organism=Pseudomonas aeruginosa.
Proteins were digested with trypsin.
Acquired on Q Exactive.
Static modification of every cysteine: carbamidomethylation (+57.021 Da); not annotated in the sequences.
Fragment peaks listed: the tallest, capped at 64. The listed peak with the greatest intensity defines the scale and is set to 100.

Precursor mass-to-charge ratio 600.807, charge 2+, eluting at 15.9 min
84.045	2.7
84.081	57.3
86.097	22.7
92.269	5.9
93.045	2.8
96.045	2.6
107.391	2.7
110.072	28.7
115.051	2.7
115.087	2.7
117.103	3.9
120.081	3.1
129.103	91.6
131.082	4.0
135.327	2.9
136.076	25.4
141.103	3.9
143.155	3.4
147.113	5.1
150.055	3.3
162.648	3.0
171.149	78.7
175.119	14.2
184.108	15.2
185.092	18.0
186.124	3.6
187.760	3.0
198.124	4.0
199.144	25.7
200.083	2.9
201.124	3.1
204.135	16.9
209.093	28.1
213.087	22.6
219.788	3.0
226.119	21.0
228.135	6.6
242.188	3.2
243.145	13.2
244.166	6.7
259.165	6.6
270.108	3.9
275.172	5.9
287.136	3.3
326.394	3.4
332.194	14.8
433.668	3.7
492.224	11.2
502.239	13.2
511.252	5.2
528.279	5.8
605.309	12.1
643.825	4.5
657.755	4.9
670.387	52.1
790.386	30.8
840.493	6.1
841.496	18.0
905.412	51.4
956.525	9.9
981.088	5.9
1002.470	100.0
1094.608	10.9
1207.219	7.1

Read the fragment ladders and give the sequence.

The precursor is at m/z 600.807, its charge is 2+, and its neutral mass is 1199.599 Da.

y ions in order from the C-terminus, measured from water plus a proton (19.018):
y1 147.113: +128.095 = K
y2 204.135: +57.022 = G
y3 275.172: +71.037 = A
y4 332.194: +57.022 = G
y5 492.224: +160.030 = C(+57.02)
y6 605.309: +113.085 = L/I
y8 790.386: +185.077 = a gap consistent with A + N, or G + Q
y9 905.412: +115.026 = D
y10 1002.470: +97.058 = P
Delta mass, final y ion to intact peptide (MH+): 198.14 = tentatively V + V

So far the sequence reads {198.14}PD{185.077}LCGAGK, with masses in place of the unread parts. Any L could be I.

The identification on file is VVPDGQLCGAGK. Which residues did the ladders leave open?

VV weighs 198.137, for the gap of 198.14.
GQ weighs 185.080, for the gap of 185.077.
Whole peptide: calculated 1199.597 Da, measured 1199.599.

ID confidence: 0.99
Explained peaks: immonium Q-NH3 = 84.05 | immonium K-NH3 = 84.08 | immonium L/I = 86.10 | y1-H2O+ = 129.10 | y1+ = 147.11 | a2+ = 171.15 | y2-H2O+ = 186.12 | b2+ = 199.14 | y2+ = 204.14 | internal PDG = 270.11 | y3+ = 275.17 | y4+ = 332.19 | y5+ = 492.22 | internal PDGQL = 511.25 | y6+ = 605.31 | y8+ = 790.39 | y9+ = 905.41 | y10+ = 1002.47